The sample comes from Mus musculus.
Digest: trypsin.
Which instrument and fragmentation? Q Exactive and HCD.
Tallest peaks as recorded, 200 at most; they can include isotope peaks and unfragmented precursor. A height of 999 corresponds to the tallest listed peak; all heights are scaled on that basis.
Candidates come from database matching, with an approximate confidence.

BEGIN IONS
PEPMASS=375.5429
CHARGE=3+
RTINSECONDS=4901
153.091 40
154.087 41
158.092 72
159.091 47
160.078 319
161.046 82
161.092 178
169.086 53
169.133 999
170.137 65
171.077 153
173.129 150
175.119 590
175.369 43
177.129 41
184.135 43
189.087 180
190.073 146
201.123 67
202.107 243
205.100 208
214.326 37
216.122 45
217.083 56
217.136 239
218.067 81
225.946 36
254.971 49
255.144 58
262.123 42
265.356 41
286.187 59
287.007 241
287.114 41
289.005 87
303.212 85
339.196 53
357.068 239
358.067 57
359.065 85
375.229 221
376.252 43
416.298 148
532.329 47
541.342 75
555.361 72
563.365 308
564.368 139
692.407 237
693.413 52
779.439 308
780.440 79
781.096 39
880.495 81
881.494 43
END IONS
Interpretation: LMTSEFLKR - secure
Modified residues: none
Chemical formula: C50H85N13O14S
Mass error: +0.8 ppm
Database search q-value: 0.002
From protein: Microtubule-associated protein 9 (Map9, Q3TRR0)
Organism: Mus musculus
Stretches of unproven order: L1-M2
Peaks accounted for: 158.092: y1-NH3 | 175.119: y1 | 217.136: a2 | 286.187: y2-NH3 | 303.212: y2 | 416.298: y3 | 563.365: y4 | 564.368: y4 iso1 | 692.407: y5 | 693.413: y5 iso1 | 779.439: y6 | 780.440: y6 iso1 | 880.495: y7 | 881.494: y7 iso1